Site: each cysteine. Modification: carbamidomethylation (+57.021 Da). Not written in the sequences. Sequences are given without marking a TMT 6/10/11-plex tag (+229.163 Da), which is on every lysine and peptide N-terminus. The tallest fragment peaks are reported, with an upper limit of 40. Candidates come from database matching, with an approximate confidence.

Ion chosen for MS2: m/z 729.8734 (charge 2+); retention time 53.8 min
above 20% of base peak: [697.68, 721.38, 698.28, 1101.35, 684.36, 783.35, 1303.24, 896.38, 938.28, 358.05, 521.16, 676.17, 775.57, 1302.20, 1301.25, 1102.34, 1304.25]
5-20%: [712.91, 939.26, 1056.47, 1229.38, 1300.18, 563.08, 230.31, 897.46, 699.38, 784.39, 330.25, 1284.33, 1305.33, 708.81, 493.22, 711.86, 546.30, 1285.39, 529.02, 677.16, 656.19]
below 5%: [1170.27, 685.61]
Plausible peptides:
1. QYYVLCNNR [99%]
Molecular formula: C61[13C]4H100N17[15N]O18S; Precursor mass error: +2.3 ppm; Bonds covered: 7 of 8; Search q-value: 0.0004; Measured neutral mass: 1457.732 Da; Order not fixed by the main ion series: N8-R9
Assignments:
358.05,b1
493.22,a2
521.16,b2
563.08,y4
656.19,a3
676.17,y5
677.16,y5 13C
684.36,b3
783.35,b4
784.39,b4 13C
896.38,b5
897.46,b5 13C
938.28,y7
939.26,y7 13C
1056.47,b6
1101.35,y8
1102.34,y8 13C
1170.27,b7

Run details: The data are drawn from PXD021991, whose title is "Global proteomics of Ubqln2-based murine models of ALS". The study covers Homo sapiens and Mus musculus. Recorded for this sample: material: hippocampus; tmt channels: Ubqln2 knockout and wild type littermates mixed; method: TMT10-plex SPS-MS3, Orbitrap Fusion; fraction: 9. The proteins underwent trypsin digestion. Fragmentation = CID. The fragment scans are low resolution (about ±0.5 m/z).